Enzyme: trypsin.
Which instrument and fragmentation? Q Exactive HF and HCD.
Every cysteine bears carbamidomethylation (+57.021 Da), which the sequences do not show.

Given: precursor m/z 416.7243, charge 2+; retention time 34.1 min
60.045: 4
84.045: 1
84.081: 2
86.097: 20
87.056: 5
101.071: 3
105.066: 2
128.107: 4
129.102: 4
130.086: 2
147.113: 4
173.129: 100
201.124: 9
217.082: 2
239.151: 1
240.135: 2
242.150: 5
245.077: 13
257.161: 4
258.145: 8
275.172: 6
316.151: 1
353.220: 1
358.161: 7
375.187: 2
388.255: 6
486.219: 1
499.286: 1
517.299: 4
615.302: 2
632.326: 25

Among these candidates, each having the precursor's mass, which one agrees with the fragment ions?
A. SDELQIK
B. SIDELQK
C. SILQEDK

Choice B, SIDELQK. b and y ions matched: 2 for A, 7 for B and 3 for C.

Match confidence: confident
Matched peaks: 147.11 y1 | 275.17 y2 | 388.26 y3 | 517.30 y4 | 632.33 y5 | 201.12 b2 | 316.15 b3 | 129.10 y1-H2O | 130.09 y1-NH3 | 257.16 y2-H2O | 258.15 y2-NH3 | 499.29 y4-H2O | 615.30 y5-NH3 | 60.05 a1 | 173.13 a2 | 217.08 internal DE-CO | 242.15 internal LQ | 245.08 internal DE | 358.16 internal IDE | 486.22 internal DELQ | 84.05 imm. E-H2O | 84.08 imm. K-NH3 | 86.10 imm. L/I | 101.07 imm. Q